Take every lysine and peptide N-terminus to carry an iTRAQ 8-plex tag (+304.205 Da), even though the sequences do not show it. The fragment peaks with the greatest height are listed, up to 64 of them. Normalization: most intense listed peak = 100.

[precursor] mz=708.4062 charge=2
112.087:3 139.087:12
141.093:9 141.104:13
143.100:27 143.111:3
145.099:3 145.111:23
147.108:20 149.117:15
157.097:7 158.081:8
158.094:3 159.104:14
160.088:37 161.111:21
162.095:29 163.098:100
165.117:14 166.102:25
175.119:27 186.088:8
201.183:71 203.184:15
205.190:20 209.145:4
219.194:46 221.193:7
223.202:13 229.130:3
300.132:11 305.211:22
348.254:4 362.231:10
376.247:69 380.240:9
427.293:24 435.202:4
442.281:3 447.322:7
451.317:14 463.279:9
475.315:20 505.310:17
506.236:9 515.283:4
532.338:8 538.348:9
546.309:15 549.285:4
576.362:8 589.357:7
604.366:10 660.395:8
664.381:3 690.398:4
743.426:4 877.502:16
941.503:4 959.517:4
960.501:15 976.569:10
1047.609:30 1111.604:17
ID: AVGGAM[+15.9949]ASK
How sure: 90%
Other possibilities: none close
PTMs: oxidation on M6
Mass error: -6.0 ppm
Intensity explained: 20%
Neutral mass: 1414.798 Da
Order not fixed by the main ion series: M6-A7
Assigned peaks:
mz,ion
376.25,b1
305.21,whole tag
475.32,b2
877.50,y7-64
451.32,y1
976.57,y8-64
538.35,y2
660.40,b5
532.34,b3
589.36,b4
447.32,a2
941.50,y7
348.25,a1

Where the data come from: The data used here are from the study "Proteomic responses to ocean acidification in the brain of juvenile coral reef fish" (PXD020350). Taxon: Acanthochromis polyacanthus. The sample was digested using trypsin. Instrument of acquisition: Q Exactive HF.